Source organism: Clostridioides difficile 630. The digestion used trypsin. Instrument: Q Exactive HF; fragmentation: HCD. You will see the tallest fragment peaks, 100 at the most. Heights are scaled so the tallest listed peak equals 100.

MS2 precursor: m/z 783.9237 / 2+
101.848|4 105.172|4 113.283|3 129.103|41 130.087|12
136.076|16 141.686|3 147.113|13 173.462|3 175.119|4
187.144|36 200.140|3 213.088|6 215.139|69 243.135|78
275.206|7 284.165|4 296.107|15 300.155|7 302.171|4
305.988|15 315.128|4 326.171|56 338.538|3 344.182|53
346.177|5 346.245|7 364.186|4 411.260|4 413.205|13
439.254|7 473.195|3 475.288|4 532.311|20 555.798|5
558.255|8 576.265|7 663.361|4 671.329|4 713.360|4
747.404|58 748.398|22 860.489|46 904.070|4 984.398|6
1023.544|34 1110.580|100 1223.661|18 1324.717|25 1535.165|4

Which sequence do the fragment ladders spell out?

For the precursor at m/z 783.9237 in charge state 2+, the neutral mass is 1565.833 Da.

We read the y series from the C-terminus, starting from water plus a proton (19.018):
y1 147.113: +128.095 = K
y2 275.206: +128.093 = K
y3 346.245: +71.039 = A
y4 475.288: +129.043 = E
y5 532.311: +57.023 = G
y7 747.404: +215.093 = a gap, perhaps N + T, or Q + S
y8 860.489: +113.085 = L/I
y9 1023.544: +163.055 = Y
y10 1110.580: +87.036 = S
y11 1223.661: +113.081 = L/I
y12 1324.717: +101.056 = T
Step from the last y ion to MH+: 242.12 = a gap, perhaps E + L/I, or K + N

b ladder, starting at 1.007 for a proton, read from the N-terminus:
b2 243.135: +242.128 = a gap, perhaps E + L/I, or K + N
b3 344.182: +101.047 = T

So far the sequence reads (242.128 Da)TLSYL(215.093 Da)GEAKK, with masses in place of the unread parts. Mass does not tell L from I, so L stands for either.

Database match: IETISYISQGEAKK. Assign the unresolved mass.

Gap 242.128 -> IE (242.127)
Gap 215.093 -> SQ (215.091)
The whole peptide comes to 1565.830 Da, against 1565.833 measured.

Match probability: 0.99
What each peak is:
y1	147.113
y2	275.206
y3	346.245
y4	475.288
y5	532.311
y7	747.404
y8	860.489
y9	1023.544
y10	1110.580
y10++	555.798
y11	1223.661
y12	1324.717
b2	243.135
b3	344.182
y1-H2O	129.103
y1-NH3	130.087
b3-H2O	326.171
b4-H2O	439.254
a2	215.139
int. AK	200.140
int. TIS	302.171
int. QGE	315.128
int. ISY-H2O	346.177
int. ISY	364.186
immonium Y	136.076